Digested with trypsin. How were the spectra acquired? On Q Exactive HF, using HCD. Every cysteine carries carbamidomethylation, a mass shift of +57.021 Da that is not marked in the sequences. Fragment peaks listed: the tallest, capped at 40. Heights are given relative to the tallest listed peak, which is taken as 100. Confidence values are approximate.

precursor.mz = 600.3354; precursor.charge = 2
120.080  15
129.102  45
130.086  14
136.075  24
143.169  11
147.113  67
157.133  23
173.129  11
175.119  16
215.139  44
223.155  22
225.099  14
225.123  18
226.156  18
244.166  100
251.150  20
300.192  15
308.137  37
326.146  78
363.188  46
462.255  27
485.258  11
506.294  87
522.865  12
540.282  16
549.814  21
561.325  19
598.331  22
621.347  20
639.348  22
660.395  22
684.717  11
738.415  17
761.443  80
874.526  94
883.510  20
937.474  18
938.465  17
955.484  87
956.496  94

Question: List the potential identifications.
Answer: TSHITVVVSEK
ID confidence: 0.99

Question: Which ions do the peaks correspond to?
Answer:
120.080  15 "?"
129.102  45 "y1-H2O+"
130.086  14 "y1-NH3+"
136.075  24 "?"
143.169  11 "?"
147.113  67 "y1+"
157.133  23 "?"
173.129  11 "?"
175.119  16 "?"
215.139  44 "IT internal"
223.155  22 "HI-CO internal"
225.099  14 "SH internal"
225.123  18 "?"
226.156  18 "?"
244.166  100 "?"
251.150  20 "HI internal"
300.192  15 "TVV internal"
308.137  37 "b3-H2O+"
326.146  78 "b3+"
363.188  46 "y3+"
462.255  27 "y4+"
485.258  11 "?"
506.294  87 "y9++"
522.865  12 "?"
540.282  16 "b5+"
549.814  21 "y10++"
561.325  19 "y5+"
598.331  22 "?"
621.347  20 "?"
639.348  22 "b6+"
660.395  22 "y6+"
684.717  11 "?"
738.415  17 "b7+"
761.443  80 "y7+"
874.526  94 "y8+"
883.510  20 "?"
937.474  18 "?"
938.465  17 "?"
955.484  87 "?"
956.496  94 "?"

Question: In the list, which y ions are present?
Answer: y1, y3, y4, y5, y6, y7, y8, y9 and y10.